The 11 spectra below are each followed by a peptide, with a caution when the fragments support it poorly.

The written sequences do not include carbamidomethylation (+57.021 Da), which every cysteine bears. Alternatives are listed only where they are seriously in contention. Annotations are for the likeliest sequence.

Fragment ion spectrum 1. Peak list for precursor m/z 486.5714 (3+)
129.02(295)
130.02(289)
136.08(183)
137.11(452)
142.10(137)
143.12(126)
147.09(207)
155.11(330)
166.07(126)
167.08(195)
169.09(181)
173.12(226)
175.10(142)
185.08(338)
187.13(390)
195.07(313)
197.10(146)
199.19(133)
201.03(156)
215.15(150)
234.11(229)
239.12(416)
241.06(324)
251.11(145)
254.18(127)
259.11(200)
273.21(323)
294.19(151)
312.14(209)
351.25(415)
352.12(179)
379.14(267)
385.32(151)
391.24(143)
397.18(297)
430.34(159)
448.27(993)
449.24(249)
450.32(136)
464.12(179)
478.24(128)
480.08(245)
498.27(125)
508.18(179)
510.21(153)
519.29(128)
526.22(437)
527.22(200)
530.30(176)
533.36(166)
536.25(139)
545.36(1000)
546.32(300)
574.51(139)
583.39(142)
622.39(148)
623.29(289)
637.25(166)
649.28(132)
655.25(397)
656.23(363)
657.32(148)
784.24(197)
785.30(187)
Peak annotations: y(1) 155.11; y(2) 254.18; y(3) 351.25; y(4) 448.27; y(5) 545.36; y(5)(2+) 273.21; b(2) 239.12; b(4) 397.18; b(4)(2+) 199.19; b(5) 526.22; b(6) 655.25; b(7) 784.24; y(1)-H2O 137.11; b(4)-H2O 379.14; b(5)-H2O 508.18; b(6)-H2O 637.25; a(5) 498.27; y(4) M+1 449.24; b(5) M+1 527.22; y(5) M+1 546.32
Assignment: HTSAEEEEPPPVK(+8) [confident, 99%]
PTMs: a heavy SILAC label on K13
Precursor error: -0.1 ppm
Organism: Homo sapiens

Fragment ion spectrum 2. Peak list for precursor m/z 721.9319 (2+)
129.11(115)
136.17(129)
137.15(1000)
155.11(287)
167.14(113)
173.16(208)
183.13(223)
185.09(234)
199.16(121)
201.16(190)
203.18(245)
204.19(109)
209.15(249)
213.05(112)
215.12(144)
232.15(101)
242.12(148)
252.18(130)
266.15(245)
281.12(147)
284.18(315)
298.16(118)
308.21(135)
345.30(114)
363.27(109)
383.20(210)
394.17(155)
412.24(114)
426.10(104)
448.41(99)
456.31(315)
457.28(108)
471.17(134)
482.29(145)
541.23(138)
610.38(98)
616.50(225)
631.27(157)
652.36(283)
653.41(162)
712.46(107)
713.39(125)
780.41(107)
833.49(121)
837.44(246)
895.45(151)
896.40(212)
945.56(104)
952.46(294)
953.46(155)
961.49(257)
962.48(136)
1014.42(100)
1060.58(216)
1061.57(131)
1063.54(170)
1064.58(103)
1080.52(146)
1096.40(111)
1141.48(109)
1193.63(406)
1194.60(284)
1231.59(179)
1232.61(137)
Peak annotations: y(1) 155.11; y(2) 284.18; y(3) 383.20; y(4) 482.29; y(5) 610.38; y(7) 780.41; y(8) 837.44; y(9) 952.46; y(10) 1080.52; y(11) 1193.63; b(3) 363.27; b(8) 833.49; b(9) 961.49; b(10) 1060.58; y(1)-H2O 137.15; y(2)-H2O 266.15; y(10)-NH3 1063.54; b(2)-H2O 232.15; b(3)-H2O 345.30; y(9) M+1 953.46; b(9) M+1 962.48; b(10) M+1 1061.57; y(10)-NH3 M+1 1064.58; y(11) M+1 1194.60
Assignment: K(+8)ILQDGGLQVVEK(+8) [confident, 99%]
PTMs: a heavy SILAC label on K1 and a heavy SILAC label on K13
Precursor error: +1.2 ppm
Organism: Homo sapiens

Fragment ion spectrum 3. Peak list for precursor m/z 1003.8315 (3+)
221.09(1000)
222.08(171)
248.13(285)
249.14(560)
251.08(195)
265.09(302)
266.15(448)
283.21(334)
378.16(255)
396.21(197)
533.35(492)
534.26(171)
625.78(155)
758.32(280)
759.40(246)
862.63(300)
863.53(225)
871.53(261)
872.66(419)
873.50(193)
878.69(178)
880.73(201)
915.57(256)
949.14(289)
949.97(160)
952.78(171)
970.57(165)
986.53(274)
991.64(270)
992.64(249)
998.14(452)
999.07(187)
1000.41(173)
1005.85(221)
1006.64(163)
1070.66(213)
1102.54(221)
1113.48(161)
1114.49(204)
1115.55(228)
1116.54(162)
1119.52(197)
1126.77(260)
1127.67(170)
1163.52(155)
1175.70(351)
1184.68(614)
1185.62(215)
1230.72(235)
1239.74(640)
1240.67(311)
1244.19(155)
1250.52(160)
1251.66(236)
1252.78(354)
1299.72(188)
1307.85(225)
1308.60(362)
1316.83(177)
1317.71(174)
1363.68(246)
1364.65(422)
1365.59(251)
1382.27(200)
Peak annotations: y(2) 283.21; y(3) 396.21; y(4) 533.35; y(7) 862.63; y(8) 991.64; y(9) 1119.52; y(15)(2+) 880.73; y(16)(2+) 949.14; y(17)(2+) 1005.85; y(19)(2+) 1126.77; y(22)(2+) 1316.83; b(2) 249.14; b(3) 378.16; b(6) 758.32; b(8) 1000.41; b(9) 1113.48; b(10) 1250.52; b(10)(2+) 625.78; b(11) 1363.68; b(23)(2+) 1364.65; b(24)(3+) 952.78; y(2)-NH3 266.15; y(9)-NH3 1102.54; a(2) 221.09; b(7) or y(15)-H2O(2+) 871.53; b(22)(2+) or y(22)-H2O(2+) 1307.85; prec-H2O(3+) 998.14; y(4) M+1 534.26
Assignment: TFEEK(+8)DIELHLESSSHQETLDHIQK(+8) [confident, 99%]
PTMs: a heavy SILAC label on K5 and a heavy SILAC label on K25
Precursor error: +1.0 ppm
Organism: Homo sapiens

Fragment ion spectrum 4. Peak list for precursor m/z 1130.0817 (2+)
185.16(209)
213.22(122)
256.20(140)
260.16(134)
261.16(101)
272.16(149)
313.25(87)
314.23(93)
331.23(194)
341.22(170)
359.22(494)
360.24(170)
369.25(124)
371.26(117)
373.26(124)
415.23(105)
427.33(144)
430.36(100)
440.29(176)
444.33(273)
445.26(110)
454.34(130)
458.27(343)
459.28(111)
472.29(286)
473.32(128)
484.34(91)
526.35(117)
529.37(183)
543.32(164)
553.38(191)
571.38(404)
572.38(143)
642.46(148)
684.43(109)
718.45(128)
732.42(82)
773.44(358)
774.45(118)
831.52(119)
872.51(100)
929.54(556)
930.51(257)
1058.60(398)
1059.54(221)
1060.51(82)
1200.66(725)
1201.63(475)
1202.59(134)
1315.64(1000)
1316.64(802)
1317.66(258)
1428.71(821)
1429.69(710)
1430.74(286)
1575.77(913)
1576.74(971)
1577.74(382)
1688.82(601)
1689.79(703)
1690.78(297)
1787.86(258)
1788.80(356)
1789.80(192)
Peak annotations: y(1) 185.16; y(2) 314.23; y(3) 415.23; y(4) 529.37; y(5) 642.46; y(6) 773.44; y(7) 872.51; y(8) 929.54; y(9) 1058.60; y(11) 1200.66; y(12) 1315.64; y(13) 1428.71; y(14) 1575.77; y(15) 1688.82; y(16) 1787.86; b(4) 373.26; b(5) 472.29; b(6) 571.38; b(7) 684.43; b(8) 831.52; b(5)-H2O 454.34; b(6)-H2O 553.38; a(5) 444.33; a(6) 543.32; b(6) M+1 572.38; y(6) M+1 774.45; y(8) M+1 930.51; y(12) M+1 1316.64; y(13) M+1 1429.69; y(14) M+1 1576.74; y(15) M+1 1689.79
Assignment: ISDGVVLFIDAAEGVMLNTER(+10) [confident, 99%]
PTMs: a heavy SILAC label on R21
Precursor error: -0.2 ppm
Organism: Homo sapiens

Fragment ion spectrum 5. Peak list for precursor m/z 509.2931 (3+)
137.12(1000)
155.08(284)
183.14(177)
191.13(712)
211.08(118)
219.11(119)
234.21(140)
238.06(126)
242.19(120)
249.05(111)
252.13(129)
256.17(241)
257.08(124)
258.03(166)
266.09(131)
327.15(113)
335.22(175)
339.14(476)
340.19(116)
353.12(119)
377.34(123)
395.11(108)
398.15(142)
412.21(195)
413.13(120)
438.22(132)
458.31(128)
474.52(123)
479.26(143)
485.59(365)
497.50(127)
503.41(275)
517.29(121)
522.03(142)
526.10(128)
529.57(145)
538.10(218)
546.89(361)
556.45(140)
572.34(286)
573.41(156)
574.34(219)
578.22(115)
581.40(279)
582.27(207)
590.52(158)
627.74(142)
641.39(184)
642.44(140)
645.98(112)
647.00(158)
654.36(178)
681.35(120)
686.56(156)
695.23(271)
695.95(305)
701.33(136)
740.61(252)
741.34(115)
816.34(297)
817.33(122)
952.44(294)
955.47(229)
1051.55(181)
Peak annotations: y(1) 155.08; y(2) 256.17; y(3) 327.15; y(4) 398.15; y(6) 572.34; y(7) 701.33; y(8) 816.34; y(9) 952.44; y(10) 1051.55; y(11)(2+) 590.52; y(12)(2+) 647.00; b(2) 234.21; b(5) 574.34; y(1)-H2O 137.12; b(4)(2+) or y(2)-H2O 238.06; b(13)(2+) or y(13)-H2O(2+) 686.56; prec-H2O(3+) 503.41; y(8) M+1 817.33
Assignment: K(+8)PLQVK(+8)DESSAATK(+8) [confident, 99%]
PTMs: a heavy SILAC label on K1, a heavy SILAC label on K6 and a heavy SILAC label on K14
Precursor error: +0.1 ppm
Organism: Homo sapiens

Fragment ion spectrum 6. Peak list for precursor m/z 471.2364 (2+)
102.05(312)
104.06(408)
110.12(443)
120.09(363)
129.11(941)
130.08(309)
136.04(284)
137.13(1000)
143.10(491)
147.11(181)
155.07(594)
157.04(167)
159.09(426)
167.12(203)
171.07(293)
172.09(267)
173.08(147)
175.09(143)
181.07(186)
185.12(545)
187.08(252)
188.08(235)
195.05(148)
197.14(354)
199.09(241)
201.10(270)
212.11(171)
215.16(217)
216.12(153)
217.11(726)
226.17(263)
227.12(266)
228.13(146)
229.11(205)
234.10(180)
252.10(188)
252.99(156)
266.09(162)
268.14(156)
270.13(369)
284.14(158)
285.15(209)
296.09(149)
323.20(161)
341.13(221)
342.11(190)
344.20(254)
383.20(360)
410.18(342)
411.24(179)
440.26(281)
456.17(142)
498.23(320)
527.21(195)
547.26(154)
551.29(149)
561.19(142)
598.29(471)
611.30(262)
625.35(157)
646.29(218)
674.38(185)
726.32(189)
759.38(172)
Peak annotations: -
Assignment: unknown

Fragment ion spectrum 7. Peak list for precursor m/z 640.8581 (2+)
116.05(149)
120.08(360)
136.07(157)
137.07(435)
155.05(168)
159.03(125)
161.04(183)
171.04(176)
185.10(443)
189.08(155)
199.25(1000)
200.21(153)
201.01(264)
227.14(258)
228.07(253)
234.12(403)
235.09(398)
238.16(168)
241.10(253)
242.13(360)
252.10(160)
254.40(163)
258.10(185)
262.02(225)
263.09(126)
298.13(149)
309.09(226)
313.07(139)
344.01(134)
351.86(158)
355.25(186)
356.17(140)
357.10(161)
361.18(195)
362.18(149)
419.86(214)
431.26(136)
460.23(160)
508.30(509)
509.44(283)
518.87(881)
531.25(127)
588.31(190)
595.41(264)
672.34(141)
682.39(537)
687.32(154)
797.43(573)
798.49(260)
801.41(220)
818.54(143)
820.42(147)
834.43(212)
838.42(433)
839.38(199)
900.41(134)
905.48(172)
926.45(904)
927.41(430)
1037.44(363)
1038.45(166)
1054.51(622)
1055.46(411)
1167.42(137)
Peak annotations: y(1) 185.10; y(2) 298.13; y(4) 508.30; y(5) 595.41; y(6) 682.39; y(7) 797.43; y(8) 926.45; y(9) 1054.51; b(2) 227.14; b(3) 355.25; y(9)-NH3 1037.44; a(2) 199.25; y(7) M+1 798.49; y(8) M+1 927.41; y(9)-NH3 M+1 1038.45; y(9) M+1 1055.46
Assignment: LLQEDSSPLLR(+10) [confident, 99%]
PTMs: a heavy SILAC label on R11
Precursor error: +0.4 ppm
Organism: Homo sapiens

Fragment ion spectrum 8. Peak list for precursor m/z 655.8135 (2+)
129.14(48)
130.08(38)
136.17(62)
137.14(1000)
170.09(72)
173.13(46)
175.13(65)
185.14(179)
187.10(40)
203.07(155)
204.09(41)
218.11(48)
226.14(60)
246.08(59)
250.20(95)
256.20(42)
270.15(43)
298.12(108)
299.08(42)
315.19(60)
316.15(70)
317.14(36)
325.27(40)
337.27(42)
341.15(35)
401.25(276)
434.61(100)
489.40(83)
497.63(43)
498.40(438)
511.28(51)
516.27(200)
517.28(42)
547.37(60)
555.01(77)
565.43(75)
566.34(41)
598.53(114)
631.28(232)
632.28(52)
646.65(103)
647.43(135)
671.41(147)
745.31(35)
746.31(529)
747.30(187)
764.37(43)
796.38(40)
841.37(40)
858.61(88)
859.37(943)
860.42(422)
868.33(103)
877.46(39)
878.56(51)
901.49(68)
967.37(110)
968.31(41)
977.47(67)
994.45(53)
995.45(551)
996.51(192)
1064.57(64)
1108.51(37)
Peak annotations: y(1) 185.14; y(3) 401.25; y(4) 516.27; y(5) 631.28; y(6) 746.31; y(7) 859.37; y(8) 995.45; y(8)(2+) 498.40; y(10)(2+) 598.53; b(2) 203.07; b(3) 316.15; b(5) 565.43; y(7)-H2O 841.37; y(8)-H2O 977.47; y(8)-H2O(2+) 489.40; b(3)-H2O 298.12; b(5)-H2O 547.37; a(2) 175.13; prec-H2O(2+) 646.65; y(4) M+1 517.28; y(5) M+1 632.28; y(6) M+1 747.30; y(7) M+1 860.42; y(8) M+1 996.51
Assignment: DSIK(+8)LDDDSER(+10) [confident, 99%]
PTMs: a heavy SILAC label on K4 and a heavy SILAC label on R11
Precursor error: +0.6 ppm
Organism: Homo sapiens

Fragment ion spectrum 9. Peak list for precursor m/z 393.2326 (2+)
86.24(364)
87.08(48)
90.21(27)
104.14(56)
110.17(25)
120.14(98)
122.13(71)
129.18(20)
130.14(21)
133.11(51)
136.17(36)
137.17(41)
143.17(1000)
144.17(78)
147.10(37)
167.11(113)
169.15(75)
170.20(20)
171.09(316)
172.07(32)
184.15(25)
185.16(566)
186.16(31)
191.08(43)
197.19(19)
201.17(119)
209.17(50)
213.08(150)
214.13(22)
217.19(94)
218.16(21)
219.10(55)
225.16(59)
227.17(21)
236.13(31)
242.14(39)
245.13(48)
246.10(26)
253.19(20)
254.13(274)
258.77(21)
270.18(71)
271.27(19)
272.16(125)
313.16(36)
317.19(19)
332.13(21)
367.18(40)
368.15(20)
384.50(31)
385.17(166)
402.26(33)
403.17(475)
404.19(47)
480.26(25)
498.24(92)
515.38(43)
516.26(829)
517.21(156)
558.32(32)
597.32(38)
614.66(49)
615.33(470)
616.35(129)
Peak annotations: y(1) 185.16; y(2) 272.16; y(3) 403.17; y(4) 516.26; y(5) 615.33; b(2) 171.09; b(3) 270.18; y(1)-H2O 167.11; y(2)-H2O 254.13; y(3)-H2O 385.17; y(4)-H2O 498.24; y(5)-H2O 597.32; a(2) 143.17; a(3) 242.14; imm L/I 86.24; y(3) M+1 404.19; y(4) M+1 517.21; y(5) M+1 616.35
Assignment: GLVLMSR(+10) [confident, 99%]
PTMs: a heavy SILAC label on R7
Precursor error: +0.2 ppm
Organism: Homo sapiens

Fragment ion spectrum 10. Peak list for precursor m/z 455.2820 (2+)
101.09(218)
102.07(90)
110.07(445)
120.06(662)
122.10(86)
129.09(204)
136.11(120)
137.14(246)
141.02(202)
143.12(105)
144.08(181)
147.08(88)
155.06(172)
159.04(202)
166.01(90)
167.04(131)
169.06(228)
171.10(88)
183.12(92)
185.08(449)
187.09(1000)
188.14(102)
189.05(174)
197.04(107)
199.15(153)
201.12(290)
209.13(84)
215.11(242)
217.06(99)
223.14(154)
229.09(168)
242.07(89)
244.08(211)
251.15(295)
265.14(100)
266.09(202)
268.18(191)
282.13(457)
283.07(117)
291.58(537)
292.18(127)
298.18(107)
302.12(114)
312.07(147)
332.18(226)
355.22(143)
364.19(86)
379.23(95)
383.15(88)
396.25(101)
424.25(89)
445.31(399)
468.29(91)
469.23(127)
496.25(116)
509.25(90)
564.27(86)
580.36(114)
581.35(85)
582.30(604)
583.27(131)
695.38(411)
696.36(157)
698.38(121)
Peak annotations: y(1) 185.08; y(2) 332.18; y(3) 445.31; y(4) 582.30; y(4)(2+) 291.58; y(5) 695.38; b(2) 215.11; y(1)-H2O 167.04; b(2)-H2O 197.04; a(2) 187.09; imm H 110.07; imm F 120.06; y(4) M+1 583.27; y(5) M+1 696.36
Assignment: TLIHLFR(+10) [confident, 99%]
PTMs: a heavy SILAC label on R7
Precursor error: +2.5 ppm
Organism: Homo sapiens

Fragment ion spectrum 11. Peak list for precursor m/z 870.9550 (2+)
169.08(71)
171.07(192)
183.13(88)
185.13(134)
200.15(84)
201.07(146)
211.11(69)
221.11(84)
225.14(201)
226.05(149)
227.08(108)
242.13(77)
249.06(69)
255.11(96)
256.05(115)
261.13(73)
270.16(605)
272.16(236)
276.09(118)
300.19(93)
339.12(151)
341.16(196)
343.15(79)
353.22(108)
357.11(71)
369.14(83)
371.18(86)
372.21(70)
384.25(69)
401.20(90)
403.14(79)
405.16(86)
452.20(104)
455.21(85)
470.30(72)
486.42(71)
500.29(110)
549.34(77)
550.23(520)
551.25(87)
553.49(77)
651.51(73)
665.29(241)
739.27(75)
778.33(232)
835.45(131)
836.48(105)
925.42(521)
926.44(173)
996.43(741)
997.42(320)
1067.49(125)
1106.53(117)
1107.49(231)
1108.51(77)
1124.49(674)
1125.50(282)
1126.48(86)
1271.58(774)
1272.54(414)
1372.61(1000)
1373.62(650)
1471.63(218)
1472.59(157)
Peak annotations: y(1) 185.13; y(2) 272.16; y(3) 403.14; y(4) 550.23; y(5) 665.29; y(6) 778.33; y(7) 925.42; y(8) 996.43; y(9) 1124.49; y(10) 1271.58; y(11) 1372.61; y(12) 1471.63; b(2) 171.07; b(3) 270.16; b(4) 369.14; b(5) 470.30; y(2)-NH3 255.11; y(9)-H2O 1106.53; y(9)-NH3 1107.49; b(5)-H2O 452.20; a(3) 242.13; a(4) 341.16; y(4) M+1 551.25; y(7) M+1 926.44; y(8) M+1 997.42; y(9)-NH3 M+1 1108.51; y(9) M+1 1125.50; y(10) M+1 1272.54; y(11) M+1 1373.62; y(12) M+1 1472.59
Assignment: LGVVTFQAFIDFMSR(+10) [confident, 99%]
PTMs: a heavy SILAC label on R15
Precursor error: +0.6 ppm
Organism: Homo sapiens

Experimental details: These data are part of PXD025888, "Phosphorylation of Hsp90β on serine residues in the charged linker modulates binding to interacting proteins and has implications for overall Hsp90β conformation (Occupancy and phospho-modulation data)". Sample origin: Homo sapiens. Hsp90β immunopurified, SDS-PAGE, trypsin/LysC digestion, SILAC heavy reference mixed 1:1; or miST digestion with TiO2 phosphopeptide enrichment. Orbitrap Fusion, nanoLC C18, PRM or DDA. Instrument = Orbitrap Fusion. MS2 resolution: low (0.5 m/z tolerance).